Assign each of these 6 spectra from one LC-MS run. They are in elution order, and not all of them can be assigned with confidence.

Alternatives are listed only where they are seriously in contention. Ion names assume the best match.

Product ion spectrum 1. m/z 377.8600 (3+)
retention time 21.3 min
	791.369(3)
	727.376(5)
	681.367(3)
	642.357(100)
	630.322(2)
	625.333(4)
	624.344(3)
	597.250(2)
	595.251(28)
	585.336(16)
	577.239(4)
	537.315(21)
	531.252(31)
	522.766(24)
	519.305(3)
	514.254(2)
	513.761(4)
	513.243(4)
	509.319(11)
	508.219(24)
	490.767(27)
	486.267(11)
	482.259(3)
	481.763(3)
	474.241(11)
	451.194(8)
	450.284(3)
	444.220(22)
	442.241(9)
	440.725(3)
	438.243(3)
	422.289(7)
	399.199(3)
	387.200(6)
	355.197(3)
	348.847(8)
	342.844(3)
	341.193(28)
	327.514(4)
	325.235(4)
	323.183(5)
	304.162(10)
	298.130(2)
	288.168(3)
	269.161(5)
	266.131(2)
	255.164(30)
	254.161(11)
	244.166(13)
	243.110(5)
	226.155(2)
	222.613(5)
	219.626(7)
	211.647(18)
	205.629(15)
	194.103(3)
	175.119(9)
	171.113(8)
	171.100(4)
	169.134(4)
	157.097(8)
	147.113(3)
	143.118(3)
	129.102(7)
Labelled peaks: a2 157.097 | b3++ 171.100 | y1 175.119 | b4++ 219.626 | y5-CH4SO++ 266.131 | b5++ 269.161 | y5++ 298.130 | y2 304.162 | b3-H2O 323.183 | b3 341.193 | y9+++ 348.847 | y3-CH4SO 387.200 | b4 438.243 | y8-CH4SO++ 442.241 | y4-CH4SO 444.220 | PRPV internal 450.284 | y3 451.194 | y8++ 474.241 | y9-CH4SO++ 490.767 | y4 508.219 | a5 509.319 | y9-H2O++ 513.761 | y9-NH3++ 514.254 | b5-H2O 519.305 | y9++ 522.766 | y5-CH4SO 531.252 | b5 537.315 | y5-H2O 577.239 | y5 595.251 | b6 624.344 | y6-CH4SO 630.322 | b7 681.367 | y7-CH4SO 727.376 | y7 791.369
Proposed sequence: SPRPVSGM[+15.9949]ER
Certainty: 99%

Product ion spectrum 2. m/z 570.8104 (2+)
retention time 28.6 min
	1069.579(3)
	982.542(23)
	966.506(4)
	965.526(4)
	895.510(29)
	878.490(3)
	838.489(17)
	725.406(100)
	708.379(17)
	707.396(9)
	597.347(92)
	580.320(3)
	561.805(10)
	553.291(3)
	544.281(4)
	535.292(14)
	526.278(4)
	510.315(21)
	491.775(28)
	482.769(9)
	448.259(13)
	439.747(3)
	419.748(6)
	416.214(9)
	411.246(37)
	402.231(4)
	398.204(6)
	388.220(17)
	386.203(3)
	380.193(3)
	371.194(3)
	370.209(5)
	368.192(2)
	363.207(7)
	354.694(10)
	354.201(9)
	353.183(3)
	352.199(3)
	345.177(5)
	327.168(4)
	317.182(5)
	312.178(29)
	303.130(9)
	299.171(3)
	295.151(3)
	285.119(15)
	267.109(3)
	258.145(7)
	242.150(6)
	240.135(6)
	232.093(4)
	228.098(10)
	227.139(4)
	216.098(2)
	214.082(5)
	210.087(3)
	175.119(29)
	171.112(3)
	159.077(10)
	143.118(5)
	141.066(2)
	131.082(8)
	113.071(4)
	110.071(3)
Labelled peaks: H immonium 110.071 | a2 131.082 | b2-H2O 141.066 | GL-CO internal 143.118 | b2 159.077 | GL internal 171.112 | y1 175.119 | SSG-H2O internal 214.082 | QS internal 216.098 | b3-H2O 228.098 | SSG internal 232.093 | SGL-H2O internal 240.135 | LQ internal 242.150 | SGL internal 258.145 | b4-H2O 285.119 | y2-NH3 295.151 | GLQ internal 299.171 | b4 303.130 | y2 312.178 | SSGL internal 345.177 | y6-H2O++ 354.201 | y6-NH3++ 354.694 | y6++ 363.207 | SGLQ internal 386.203 | a5 388.220 | b5-H2O 398.204 | y3 411.246 | b5 416.214 | y7++ 419.748 | y8-NH3++ 439.747 | y8++ 448.259 | y9-H2O++ 482.769 | y9++ 491.775 | y4 510.315 | y10++ 535.292 | precursor-H2O++ 561.805 | y5-NH3 580.320 | y5 597.347 | y6-H2O 707.396 | y6-NH3 708.379 | y6 725.406 | y7 838.489 | y8-NH3 878.490 | y8 895.510 | y9-NH3 965.526 | b10 966.506 | y9 982.542 | y10 1069.579
Proposed sequence: ASSGLQSVVHR
Certainty: 99%

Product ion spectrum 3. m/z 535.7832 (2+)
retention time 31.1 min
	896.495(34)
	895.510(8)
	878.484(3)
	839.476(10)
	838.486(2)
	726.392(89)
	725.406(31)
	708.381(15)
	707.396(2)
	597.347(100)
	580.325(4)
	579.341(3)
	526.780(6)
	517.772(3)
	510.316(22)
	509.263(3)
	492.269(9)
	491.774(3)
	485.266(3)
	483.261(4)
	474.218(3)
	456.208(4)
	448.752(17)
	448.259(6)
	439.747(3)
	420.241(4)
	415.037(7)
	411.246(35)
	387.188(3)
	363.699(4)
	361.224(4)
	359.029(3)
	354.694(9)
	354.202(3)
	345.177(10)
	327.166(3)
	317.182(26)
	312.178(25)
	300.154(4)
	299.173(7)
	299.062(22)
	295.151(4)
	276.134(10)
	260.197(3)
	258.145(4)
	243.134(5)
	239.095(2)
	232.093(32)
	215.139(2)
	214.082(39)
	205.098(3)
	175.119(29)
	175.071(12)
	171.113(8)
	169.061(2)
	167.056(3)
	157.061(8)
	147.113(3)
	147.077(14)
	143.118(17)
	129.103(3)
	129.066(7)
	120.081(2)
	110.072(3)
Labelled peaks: H immonium 110.072 | GL-CO internal 143.118 | a2 147.077 | b2-H2O 157.061 | GL internal 171.113 | b2 175.071 | y1 175.119 | b3-H2O 214.082 | LQ[+0.9840]-CO internal 215.139 | b3 232.093 | LQ[+0.9840] internal 243.134 | SGL internal 258.145 | y2-NH3 295.151 | GLQ[+0.9840] internal 300.154 | y2 312.178 | a4 317.182 | b4-H2O 327.166 | b4 345.177 | y6-H2O++ 354.694 | y6++ 363.699 | SGLQ[+0.9840] internal 387.188 | y3 411.246 | y7++ 420.241 | y8-H2O++ 439.747 | y8++ 448.752 | b5-H2O 456.208 | b5 474.218 | y9-H2O++ 483.261 | y9++ 492.269 | y4 510.316 | precursor-H2O++ 526.780 | y5-H2O 579.341 | y5-NH3 580.325 | y5 597.347 | y6-H2O 708.381 | y6 726.392 | y7 839.476 | y8-H2O 878.484 | y8 896.495
Proposed sequence: SSGLQ[+0.9840]SVVHR
Certainty: 99%

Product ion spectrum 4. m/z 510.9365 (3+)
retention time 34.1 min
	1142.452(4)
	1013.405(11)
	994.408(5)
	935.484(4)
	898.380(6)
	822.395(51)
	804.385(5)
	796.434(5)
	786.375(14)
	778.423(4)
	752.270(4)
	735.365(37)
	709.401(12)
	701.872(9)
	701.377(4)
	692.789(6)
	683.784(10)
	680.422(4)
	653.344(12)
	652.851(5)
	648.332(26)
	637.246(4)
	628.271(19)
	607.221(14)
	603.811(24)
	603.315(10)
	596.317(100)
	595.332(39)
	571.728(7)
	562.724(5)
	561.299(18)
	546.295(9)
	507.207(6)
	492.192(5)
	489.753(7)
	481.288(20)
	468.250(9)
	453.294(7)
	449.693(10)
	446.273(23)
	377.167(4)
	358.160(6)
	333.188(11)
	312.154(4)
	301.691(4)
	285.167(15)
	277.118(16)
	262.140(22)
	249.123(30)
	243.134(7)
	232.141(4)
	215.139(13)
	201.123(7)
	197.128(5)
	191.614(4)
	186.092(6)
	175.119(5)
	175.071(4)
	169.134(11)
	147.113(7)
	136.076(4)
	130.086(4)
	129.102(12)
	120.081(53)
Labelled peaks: PV-CO internal 169.134 | SS internal 175.071 | y1 175.119 | b4++ 191.614 | PV internal 197.128 | IS internal 201.123 | LT internal 215.139 | y2 232.141 | b3 285.167 | PVN[+0.9840] internal 312.154 | y3 333.188 | y4 446.273 | a5 453.294 | b5 481.288 | y5 561.299 | b6 596.317 | y6 648.332 | b7 709.401 | y7 735.365 | b8-H2O 778.423 | b8 796.434 | y8-H2O 804.385 | y8 822.395 | y9 935.484
Proposed sequence: RGAPVN[+0.9840]ISSSDLTGR
Certainty: 99%

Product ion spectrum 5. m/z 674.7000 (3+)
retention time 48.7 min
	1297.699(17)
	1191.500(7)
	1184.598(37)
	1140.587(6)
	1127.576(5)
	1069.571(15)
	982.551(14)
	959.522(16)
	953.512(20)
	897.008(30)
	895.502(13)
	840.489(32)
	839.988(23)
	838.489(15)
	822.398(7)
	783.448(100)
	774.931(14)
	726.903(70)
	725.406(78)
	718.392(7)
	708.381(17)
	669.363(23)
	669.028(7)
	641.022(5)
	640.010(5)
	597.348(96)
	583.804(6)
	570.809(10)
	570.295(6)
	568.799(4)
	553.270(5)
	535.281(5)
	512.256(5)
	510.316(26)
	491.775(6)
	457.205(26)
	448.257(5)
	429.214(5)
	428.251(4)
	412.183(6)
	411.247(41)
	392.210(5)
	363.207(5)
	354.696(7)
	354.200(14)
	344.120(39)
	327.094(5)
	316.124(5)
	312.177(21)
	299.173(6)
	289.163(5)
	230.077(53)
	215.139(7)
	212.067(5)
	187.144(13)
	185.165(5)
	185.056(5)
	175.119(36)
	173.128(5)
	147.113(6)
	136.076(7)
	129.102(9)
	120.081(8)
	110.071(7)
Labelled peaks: H immonium 110.071 | y1 175.119 | y5++ 299.173 | y2 312.177 | y6-H2O++ 354.200 | y6-NH3++ 354.696 | y6++ 363.207 | b7++ 392.210 | y3 411.247 | LQSV internal 428.251 | y8++ 448.257 | y9++ 491.775 | y4 510.316 | b10-NH3++ 512.256 | y10++ 535.281 | b5-NH3 553.270 | b5 570.295 | y11++ 570.809 | b12-H2O++ 583.804 | y5 597.348 | precursor-NH3+++ 669.028 | y6-NH3 708.381 | y14-NH3++ 718.392 | y6 725.406 | y14++ 726.903 | y7 838.489 | y8 895.502 | b9 953.512 | y9 982.551 | y10 1069.571 | b11 1127.576 | b12 1184.598 | b13 1297.699
Proposed sequence: [+43.0058]-TSQIPGRVASSGLQSVVHR
Certainty: 60%
Could also be: [+43.0058]-TSQPIGRVASSGLQSVVHR (confidence 40%)

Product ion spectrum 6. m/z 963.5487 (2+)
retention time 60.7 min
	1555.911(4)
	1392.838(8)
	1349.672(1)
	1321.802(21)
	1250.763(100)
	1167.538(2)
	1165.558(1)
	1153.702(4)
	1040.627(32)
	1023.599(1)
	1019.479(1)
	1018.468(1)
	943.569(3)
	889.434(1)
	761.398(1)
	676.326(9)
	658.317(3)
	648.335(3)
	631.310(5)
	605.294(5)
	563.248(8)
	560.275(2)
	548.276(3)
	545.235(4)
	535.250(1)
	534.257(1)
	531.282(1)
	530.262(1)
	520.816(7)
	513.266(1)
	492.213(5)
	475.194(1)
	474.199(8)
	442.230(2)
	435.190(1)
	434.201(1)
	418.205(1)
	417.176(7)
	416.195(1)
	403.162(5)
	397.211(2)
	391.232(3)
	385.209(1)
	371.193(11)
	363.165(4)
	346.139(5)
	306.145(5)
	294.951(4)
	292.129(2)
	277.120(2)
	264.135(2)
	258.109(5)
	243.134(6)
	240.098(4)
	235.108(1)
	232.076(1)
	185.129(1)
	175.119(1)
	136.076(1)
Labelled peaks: Y immonium 136.076 | y1 175.119 | LA internal 185.129 | YA internal 235.108 | EQ-H2O internal 240.098 | b2 243.134 | EQ internal 258.109 | QY-CO internal 264.135 | QY internal 292.129 | YAA internal 306.145 | QYA internal 363.165 | b3 371.193 | QYAA internal 434.201 | EQYA internal 492.213 | y10++ 520.816 | b4 534.257 | b5 605.294 | a6 648.335 | b6-H2O 658.317 | b6 676.326 | y9 943.569 | y10-NH3 1023.599 | y10 1040.627 | y11 1153.702 | y12 1250.763 | y13 1321.802 | y14 1392.838 | y15 1555.911
Proposed sequence: IEQYAAPLPPAVFLGLAR
Certainty: 99%

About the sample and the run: Taxon: Homo sapiens. Spectra were acquired by HCD fragmentation.